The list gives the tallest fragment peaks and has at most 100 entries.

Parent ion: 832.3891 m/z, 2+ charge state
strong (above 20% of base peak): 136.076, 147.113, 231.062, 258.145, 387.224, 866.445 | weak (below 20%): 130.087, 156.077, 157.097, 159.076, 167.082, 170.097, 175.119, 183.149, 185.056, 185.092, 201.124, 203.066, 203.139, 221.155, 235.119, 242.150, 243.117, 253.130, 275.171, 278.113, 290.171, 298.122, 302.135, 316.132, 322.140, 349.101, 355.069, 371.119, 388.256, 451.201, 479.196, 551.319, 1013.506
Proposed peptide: DDVTGYFPSMYLQK
Est. probability: 0.99
Modified residues: none; Chemical formula: C76H110N16O24S; Calculated monoisotopic mass: 1662.7600 Da; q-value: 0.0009; Neutral mass: 1662.764 Da; Residues the ladder does not order: V3-Y6, P8-M10
Peak assignments:
y1	147.113
y2	275.171
y3	388.256
y4	551.319
y7	866.445
y8	1013.506
b2	231.062
y1-NH3	130.087
y2-NH3	258.145
a2	203.066
a3	302.135
internal-PS-CO	157.097
internal-TG	159.076
internal-PS-H2O	167.082
internal-PS	185.092
internal-VT	201.124
internal-LQ	242.150
internal-PSM-H2O	298.122
internal-PSM	316.132
internal-TGY	322.140
internal-PSMY	479.196
imm. Y	136.076

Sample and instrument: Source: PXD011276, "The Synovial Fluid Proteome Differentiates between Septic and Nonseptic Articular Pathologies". The sample under study is from Equus caballus. Recorded for this sample: material: synovial fluid; health: healthy; collection: post mortem, abattoir; extract: ProteoMiner low-abundance protein enrichment, on-bead tryptic digest. Digest: trypsin. Spectra from Q Exactive.